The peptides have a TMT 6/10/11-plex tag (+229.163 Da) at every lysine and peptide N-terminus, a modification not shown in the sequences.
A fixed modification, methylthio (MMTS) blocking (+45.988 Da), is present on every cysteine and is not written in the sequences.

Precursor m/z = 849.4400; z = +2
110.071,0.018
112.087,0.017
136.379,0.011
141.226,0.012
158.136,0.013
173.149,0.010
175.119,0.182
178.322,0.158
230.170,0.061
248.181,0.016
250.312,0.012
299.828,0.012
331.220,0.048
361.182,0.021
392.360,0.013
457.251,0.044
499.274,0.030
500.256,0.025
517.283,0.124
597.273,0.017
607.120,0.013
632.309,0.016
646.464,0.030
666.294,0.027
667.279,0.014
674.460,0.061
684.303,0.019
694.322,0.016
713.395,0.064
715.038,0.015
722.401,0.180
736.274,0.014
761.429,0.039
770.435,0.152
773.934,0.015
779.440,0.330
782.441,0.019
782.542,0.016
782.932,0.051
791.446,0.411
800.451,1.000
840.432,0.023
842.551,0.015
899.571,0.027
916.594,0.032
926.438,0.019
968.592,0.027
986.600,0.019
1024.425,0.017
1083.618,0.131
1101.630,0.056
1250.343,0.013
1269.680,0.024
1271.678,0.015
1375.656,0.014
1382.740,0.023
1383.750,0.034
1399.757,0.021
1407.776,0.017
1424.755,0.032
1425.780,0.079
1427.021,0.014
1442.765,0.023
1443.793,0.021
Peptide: SKPAGS[Phospho]DGERR, probability 99%
Organism: Mus musculus; Order not fixed by the main ion series: S1-K2, P3-A4, G8-E9
Fragment ions:
110.071,0.018 [?]
112.087,0.017 [imm R-NH3]
136.379,0.011 [?]
141.226,0.012 [?]
158.136,0.013 [?]
173.149,0.010 [?]
175.119,0.182 [y1]
178.322,0.158 [?]
230.170,0.061 [intact tag]
248.181,0.016 [?]
250.312,0.012 [?]
299.828,0.012 [?]
331.220,0.048 [y2]
361.182,0.021 [?]
392.360,0.013 [?]
457.251,0.044 [?]
499.274,0.030 [y4-H2O]
500.256,0.025 [y4-NH3]
517.283,0.124 [y4]
597.273,0.017 [?]
607.120,0.013 [?]
632.309,0.016 [y5]
646.464,0.030 [a2]
666.294,0.027 [?]
667.279,0.014 [?]
674.460,0.061 [b2]
684.303,0.019 [?]
694.322,0.016 [?]
713.395,0.064 [b10-H3PO4²⁺]
715.038,0.015 [?]
722.401,0.180 [?]
736.274,0.014 [?]
761.429,0.039 [?]
770.435,0.152 [?]
773.934,0.015 [?]
779.440,0.330 [?]
782.441,0.019 [?]
782.542,0.016 [?]
782.932,0.051 [?]
791.446,0.411 [?]
800.451,1.000 [precursor-H3PO4²⁺]
840.432,0.023 [precursor-H2O²⁺]
842.551,0.015 [b4]
899.571,0.027 [b5]
916.594,0.032 [?]
926.438,0.019 [y9-H3PO4]
968.592,0.027 [b6-H3PO4]
986.600,0.019 [?]
1024.425,0.017 [y9]
1083.618,0.131 [b7-H3PO4]
1101.630,0.056 [?]
1250.343,0.013 [?]
1269.680,0.024 [b9-H3PO4]
1271.678,0.015 [?]
1375.656,0.014 [?]
1382.740,0.023 [?]
1383.750,0.034 [?]
1399.757,0.021 [?]
1407.776,0.017 [?]
1424.755,0.032 [?]
1425.780,0.079 [b10-H3PO4]
1427.021,0.014 [?]
1442.765,0.023 [?]
1443.793,0.021 [?]

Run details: The sample originates from Mus musculus. Sample details: strain: C57BL/6J; material: quadriceps muscle; extract: TiO2 phosphopeptide enrichment (acetyl-lysine flow-through); sex: female; mixed groups: young, aged, aged + Corylin, pooled reference. Protease used: trypsin. The instrument used was Orbitrap Fusion Lumos.